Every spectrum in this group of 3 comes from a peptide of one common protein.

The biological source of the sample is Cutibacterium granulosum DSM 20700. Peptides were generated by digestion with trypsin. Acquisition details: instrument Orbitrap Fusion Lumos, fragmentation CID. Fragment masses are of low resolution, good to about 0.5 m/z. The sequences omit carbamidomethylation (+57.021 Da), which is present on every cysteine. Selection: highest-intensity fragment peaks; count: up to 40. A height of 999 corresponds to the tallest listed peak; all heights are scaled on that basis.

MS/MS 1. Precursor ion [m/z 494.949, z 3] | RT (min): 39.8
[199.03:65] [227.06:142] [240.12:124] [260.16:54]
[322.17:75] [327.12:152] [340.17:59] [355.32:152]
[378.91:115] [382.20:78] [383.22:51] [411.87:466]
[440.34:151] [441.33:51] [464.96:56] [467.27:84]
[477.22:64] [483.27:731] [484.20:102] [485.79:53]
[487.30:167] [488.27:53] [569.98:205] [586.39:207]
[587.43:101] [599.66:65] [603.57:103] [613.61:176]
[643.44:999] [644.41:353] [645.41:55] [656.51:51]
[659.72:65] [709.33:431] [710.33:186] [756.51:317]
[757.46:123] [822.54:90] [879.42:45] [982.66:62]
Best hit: EQSRPELGVNLLK (99%)
Identified fragments:
y2: 260.16
y4: 487.30
y5: 586.39
y6: 643.44
y6²⁺: 322.17
y7: 756.51
y7²⁺: 378.91
y9: 982.66
y10²⁺: 569.98
y11²⁺: 613.61
b2-H2O: 240.12
b3-H2O: 327.12
b6-H2O: 709.33
b7-H2O²⁺: 411.87
b8-H2O: 879.42
b8-H2O²⁺: 440.34
b11-H2O²⁺: 603.57
y3-H2O or b6-H2O²⁺: 355.32
y4+i: 488.27
y5+i: 587.43
y6+i: 644.41
b6-H2O+i: 710.33
y7+i: 757.46

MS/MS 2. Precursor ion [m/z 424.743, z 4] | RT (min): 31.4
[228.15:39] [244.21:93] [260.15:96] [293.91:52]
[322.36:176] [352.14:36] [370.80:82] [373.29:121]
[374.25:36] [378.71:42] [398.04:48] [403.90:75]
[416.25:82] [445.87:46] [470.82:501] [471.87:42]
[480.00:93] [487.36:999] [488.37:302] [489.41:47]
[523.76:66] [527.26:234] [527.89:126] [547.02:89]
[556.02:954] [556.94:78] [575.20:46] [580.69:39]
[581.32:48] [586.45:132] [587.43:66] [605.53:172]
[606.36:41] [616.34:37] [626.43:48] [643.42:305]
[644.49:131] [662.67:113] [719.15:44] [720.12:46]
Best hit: GREQSRPELGVNLLK (99%)
Identified fragments:
y2: 260.15
y3: 373.29
y4: 487.36
y4²⁺: 244.21
y5: 586.45
y6: 643.42
y6²⁺: 322.36
y7²⁺: 378.71
b8²⁺: 470.82
b9²⁺: 527.26
b10²⁺: 556.02
b11²⁺: 605.53
b12²⁺: 662.67
b13³⁺: 480.00
y6-NH3: 626.43
b10-H2O²⁺ or y14³⁺: 547.02
y3+i: 374.25
y4+i: 488.37
y5+i: 587.43
y6+i: 644.49

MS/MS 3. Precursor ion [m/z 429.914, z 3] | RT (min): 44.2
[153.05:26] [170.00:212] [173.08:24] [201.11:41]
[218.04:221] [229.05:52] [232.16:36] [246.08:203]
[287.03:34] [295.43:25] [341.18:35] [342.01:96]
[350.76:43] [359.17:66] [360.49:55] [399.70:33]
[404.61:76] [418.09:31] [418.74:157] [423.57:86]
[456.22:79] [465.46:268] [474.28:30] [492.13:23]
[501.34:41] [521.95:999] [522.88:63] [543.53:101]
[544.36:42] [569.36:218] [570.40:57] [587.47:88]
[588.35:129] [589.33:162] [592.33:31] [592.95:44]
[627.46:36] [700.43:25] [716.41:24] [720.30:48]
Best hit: NMLMILAPTRK (99%)
Identified fragments:
y4: 501.34
y7²⁺: 399.70
y8²⁺: 465.46
y9²⁺: 521.95
y10²⁺: 587.47
b2: 246.08
b3: 359.17
b6: 716.41
b3-H2O: 341.18
b3-NH3: 342.01
a2: 218.04

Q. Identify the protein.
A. Translation initiation factor IF-3 (infC, A0A9X5LSJ3).

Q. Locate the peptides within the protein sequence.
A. GREQSRPELGVNLLK (114-128), EQSRPELGVNLLK (116-128), NMLMILAPTRK (150-160).

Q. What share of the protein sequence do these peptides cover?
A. 26 of 217 residues, which is 12%.